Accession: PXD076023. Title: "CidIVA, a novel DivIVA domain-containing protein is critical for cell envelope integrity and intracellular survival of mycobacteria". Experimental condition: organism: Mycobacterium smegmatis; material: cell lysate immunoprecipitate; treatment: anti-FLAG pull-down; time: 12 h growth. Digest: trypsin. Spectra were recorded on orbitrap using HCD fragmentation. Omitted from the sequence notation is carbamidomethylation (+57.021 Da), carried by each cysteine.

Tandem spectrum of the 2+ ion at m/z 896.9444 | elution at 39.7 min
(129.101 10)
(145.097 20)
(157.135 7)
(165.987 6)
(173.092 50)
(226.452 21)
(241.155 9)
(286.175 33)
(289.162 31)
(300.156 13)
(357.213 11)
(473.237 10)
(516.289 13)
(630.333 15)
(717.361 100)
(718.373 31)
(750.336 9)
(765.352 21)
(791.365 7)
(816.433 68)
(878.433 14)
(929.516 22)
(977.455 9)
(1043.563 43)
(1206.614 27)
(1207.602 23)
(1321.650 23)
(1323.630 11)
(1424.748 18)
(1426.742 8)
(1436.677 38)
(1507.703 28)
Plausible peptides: {"TALADDYNLVSNNIGGR": "99%"}
Formula: C75H121N23O28
Calculated mass: 1791.8751 Da
Cleavages seen: 12 of 16
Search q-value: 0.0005
Neutral mass: 1791.874 Da
Assigned peaks: 145.097: a2, 173.092: b2, 286.175: b3, 289.162: y3, 300.156: internal LAD, 357.213: b4, 516.289: y5, 630.333: y6, 717.361: y7, 750.336: b7, 816.433: y8, 929.516: y9, 977.455: b9, 1043.563: y10, 1206.614: y11, 1321.650: y12, 1436.677: y13, 1507.703: y14